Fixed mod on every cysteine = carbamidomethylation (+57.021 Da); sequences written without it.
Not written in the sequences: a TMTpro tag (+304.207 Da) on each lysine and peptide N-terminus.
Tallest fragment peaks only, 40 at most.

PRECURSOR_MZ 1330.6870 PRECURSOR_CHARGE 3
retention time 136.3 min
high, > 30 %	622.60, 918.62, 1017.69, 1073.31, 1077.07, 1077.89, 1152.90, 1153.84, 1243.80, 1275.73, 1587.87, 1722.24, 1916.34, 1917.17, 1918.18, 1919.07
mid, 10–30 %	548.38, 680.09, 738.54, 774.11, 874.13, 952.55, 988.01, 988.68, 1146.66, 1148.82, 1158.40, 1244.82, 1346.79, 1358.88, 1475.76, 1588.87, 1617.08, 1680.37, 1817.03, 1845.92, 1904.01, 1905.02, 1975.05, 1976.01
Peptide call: GAQAGTQVEEAEAEAVAVASGTAGGDDGGASGRPLPK (90%)
Chemical formula: C154[13C]14H275N45[15N]4O62
Calculated mass: 3989.0223 Da
Share of listed intensity explained: 61%
Cleavages seen: 19 of 36
From protein: Anion exchange protein 2 (SLC4A2, P04920)
Location: 189-225
Organism: Homo sapiens
Neutral mass: 3989.039 Da
Stretches of unproven order: G1-Q7, G21-A23, G24-D26, G28-R33, P34-L35, P36-K37
Fragment ions: y2 (548.38), y10++ (622.60), y11++ (680.09), b12++ (738.54), b13++ (774.11), b15++ (874.13), b7 (918.62), y18++ (952.55), y19++ (988.01), b8 (1017.69), y21++ (1073.31), b9 (1146.66), y23++ (1158.40), y10 (1243.80), y10 isotope (1244.82), b10 (1275.73), b11 (1346.79), y11 (1358.88), b12 (1475.76), y14 (1587.87), y14 isotope (1588.87), b33++ (1617.08), b35++ (1722.24), y17 (1817.03), b16 (1845.92), y18 (1904.01), y18 isotope (1905.02), b17 (1917.17), y19 (1975.05), y19 isotope (1976.01)

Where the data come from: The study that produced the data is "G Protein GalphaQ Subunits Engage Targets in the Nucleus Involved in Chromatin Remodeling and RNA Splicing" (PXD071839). Sample: Homo sapiens. Sample conditions: strain: HEK293A; material: cells; extract: streptavidin pulldown of biotinylated proteins; multiplexed conditions: Galphaq(Q209L)-TurboID, Galphaq(wild type)-TurboID, TurboID-CaaX control. The enzyme used for digestion was trypsin. Acquisition details: instrument Orbitrap Fusion, fragmentation CID. The fragment scans are low resolution (about ±0.5 m/z).